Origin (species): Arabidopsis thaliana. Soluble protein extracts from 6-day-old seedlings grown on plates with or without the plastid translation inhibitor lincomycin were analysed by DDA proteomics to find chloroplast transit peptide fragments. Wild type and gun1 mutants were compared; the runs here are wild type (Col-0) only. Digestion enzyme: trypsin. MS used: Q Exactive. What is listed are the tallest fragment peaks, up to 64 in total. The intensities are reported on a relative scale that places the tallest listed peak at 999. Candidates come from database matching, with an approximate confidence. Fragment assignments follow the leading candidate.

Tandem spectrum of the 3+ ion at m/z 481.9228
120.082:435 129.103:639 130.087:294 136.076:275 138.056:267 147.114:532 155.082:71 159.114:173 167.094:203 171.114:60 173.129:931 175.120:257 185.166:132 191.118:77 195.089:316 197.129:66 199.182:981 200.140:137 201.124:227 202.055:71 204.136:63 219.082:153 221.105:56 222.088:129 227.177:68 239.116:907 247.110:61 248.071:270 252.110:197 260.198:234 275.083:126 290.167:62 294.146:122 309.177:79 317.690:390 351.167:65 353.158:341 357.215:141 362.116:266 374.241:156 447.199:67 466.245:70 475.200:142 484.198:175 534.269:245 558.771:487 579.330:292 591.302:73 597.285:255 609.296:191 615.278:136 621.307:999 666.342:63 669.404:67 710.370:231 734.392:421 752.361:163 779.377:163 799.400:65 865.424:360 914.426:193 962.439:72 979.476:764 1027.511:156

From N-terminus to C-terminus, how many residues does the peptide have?
12 residues in total.

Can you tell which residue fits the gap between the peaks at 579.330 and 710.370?
The match is methionine (M): gap 131.040, residue mass 131.040.

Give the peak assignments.
ion	m/z
y1 +K	147.114
y2 +I	260.198
y3 +N	374.241
y4 +C[Carbamidomethyl]	534.269
y5 +S	621.307
y6 +L	734.392
y7 +M	865.424
y8 +N	979.476
y9²⁺ +H	558.771
y10²⁺ +T	609.296
b2 +LI	227.177
b5 +THN	579.330
b5²⁺	290.167
b6 +M	710.370
y1-H2O	129.103
y1-NH3	130.087
y3-NH3	357.215
a2	199.182
internal LS-CO	173.129
internal LS	201.124
internal TH-H2O	221.105
internal TH	239.116
internal SC[Carbamidomethyl]	248.071
internal HN	252.110
internal C[Carbamidomethyl]N	275.083
internal THN	353.158
internal SC[Carbamidomethyl]N	362.116
internal ITHN	466.245
internal LSC[Carbamidomethyl]N	475.200
internal THNM	484.198

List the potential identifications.
LITHNMLSC[Carbamidomethyl]NIK
Posterior probability: 99%
Other possibilities: nothing close

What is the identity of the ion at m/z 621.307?
m/z 621.307 represents y5, namely the last 5 residues (SCNIK), charge 1+.